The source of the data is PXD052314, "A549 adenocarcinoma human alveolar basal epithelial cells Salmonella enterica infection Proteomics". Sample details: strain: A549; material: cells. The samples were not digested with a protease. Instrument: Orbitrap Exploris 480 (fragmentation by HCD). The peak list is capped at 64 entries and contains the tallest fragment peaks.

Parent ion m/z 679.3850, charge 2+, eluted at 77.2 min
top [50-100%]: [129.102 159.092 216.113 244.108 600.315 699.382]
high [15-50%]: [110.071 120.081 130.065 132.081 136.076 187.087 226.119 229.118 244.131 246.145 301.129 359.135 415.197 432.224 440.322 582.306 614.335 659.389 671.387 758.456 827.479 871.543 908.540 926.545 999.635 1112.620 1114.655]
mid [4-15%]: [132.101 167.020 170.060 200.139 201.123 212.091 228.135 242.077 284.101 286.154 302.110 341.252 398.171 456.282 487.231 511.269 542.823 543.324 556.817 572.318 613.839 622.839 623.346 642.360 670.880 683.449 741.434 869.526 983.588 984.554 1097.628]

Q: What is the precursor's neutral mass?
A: The value is 1356.755 Da, the product of (m/z − 1.00728) and 2.

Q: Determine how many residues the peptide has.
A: Peptide length = 11 residues.

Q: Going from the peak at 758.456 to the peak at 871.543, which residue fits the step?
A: A residue mass of 113.084, that of leucine or isoleucine (L/I), matches the observed gap of 113.087.

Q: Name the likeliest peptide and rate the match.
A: GWDKLVKVWNL
Confidence: 0.99

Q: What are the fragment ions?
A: 159.092 imm. W, 699.382 b6, 216.113 a2, 600.315 b5, 244.108 b2, 926.545 b8, 758.456 y6, 246.145 y2, 659.389 y5, 871.543 y7, 229.118 y2-NH3, 244.131 DK internal, 301.129 WN internal, 1114.655 y9, 415.197 y3-NH3, 582.306 b5-H2O, 359.135 b3, 671.387 a6, 908.540 b8-H2O, 1112.620 b9, 999.635 y8, 440.322 LVKV internal, 827.479 b7, 432.224 y3, 456.282 DKLV internal, 286.154 VW internal, 487.231 b4, 1097.628 y9-NH3, 741.434 y6-NH3, 556.817 b9 2+, 613.839 b10 2+, 228.135 y2-H2O, 642.360 y5-NH3, 572.318 a5, 132.101 y1, 341.252 KLV internal

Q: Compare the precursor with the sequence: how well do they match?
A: m/z calculated: 679.3850. Resulting error: 0.0 ppm.